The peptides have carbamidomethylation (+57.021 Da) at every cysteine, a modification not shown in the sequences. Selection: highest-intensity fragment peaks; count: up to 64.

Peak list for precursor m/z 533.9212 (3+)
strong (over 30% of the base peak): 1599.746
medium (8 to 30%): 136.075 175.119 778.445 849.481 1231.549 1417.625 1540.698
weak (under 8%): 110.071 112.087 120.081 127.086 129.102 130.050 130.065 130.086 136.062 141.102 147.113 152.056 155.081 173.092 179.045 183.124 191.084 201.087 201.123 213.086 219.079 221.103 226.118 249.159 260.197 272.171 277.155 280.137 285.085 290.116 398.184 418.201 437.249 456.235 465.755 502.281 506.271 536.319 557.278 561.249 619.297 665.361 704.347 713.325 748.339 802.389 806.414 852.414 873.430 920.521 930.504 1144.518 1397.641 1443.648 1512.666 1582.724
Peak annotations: 175.12 = y1 +R, 418.20 = y3 +NE, 852.41 = y6 +MFR, 1144.52 = y8 +YE, 1231.55 = y9 +S, 1417.63 = y10 +W, 183.12 = b1 +(+26)-R, 456.24 = b3 +WS, 619.30 = b4 +Y, 748.34 = b5 +E, 713.33 = b10^2+, 557.28 = y4-NH3, 704.35 = y5-NH3, 1599.75 = prec, 112.09 = immonium R-NH3, 120.08 = immonium F, 136.08 = immonium Y
Rank 1: (+26)-RWSYEMFRNER
Posterior probability: 0.90
Could also be: none
Backbone bonds with an ion: 7 of 10 | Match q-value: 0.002 | Protein's organism: Homo sapiens | Precursor neutral mass: 1598.742 Da

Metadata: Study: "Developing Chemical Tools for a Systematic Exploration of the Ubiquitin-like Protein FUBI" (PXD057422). The sample derives from Homo sapiens. Recorded for this sample: strain: HEK293T; material: cell lysate pulldown; extract: neutravidin affinity pulldown. The digestion used trypsin. Instrument used: Orbitrap Exploris 480. Where isotope peaks gave a fragment's charge, it was converted to its singly charged m/z.